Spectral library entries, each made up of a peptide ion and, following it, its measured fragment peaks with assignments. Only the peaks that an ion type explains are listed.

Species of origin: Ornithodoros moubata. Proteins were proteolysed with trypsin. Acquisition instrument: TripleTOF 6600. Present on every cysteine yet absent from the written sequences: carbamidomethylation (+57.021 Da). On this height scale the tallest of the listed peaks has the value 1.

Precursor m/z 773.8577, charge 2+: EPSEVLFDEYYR
120.081 , 0.04 [immonium F]
136.076 , 0.04 [immonium Y]
175.117 , 0.06 [y1]
209.092 , 0.09 [b2-H2O]
217.081 , 0.25 [int(SE)]
296.123 , 0.10 [b3-H2O]
316.150 , 0.15 [int(SEV)]
338.183 , 0.07 [y2]
413.199 , 0.04 [int(PSEV)]
425.166 , 0.43 [b4-H2O]
443.179 , 0.05 [b4]
501.246 , 0.09 [y3]
524.234 , 0.40 [b5-H2O]
542.243 , 0.07 [b5]
630.286 , 0.15 [y4]
637.321 , 0.10 [b6-H2O]
745.312 , 0.30 [y5]
874.374 , 0.05 [y6-H2O]
892.383 , 0.84 [y6]
1005.467 , 1.00 [y7]
1104.536 , 0.35 [y8]
1233.577 , 0.10 [y9]
1320.607 , 0.14 [y10]
Estimated confidence: confident, 99%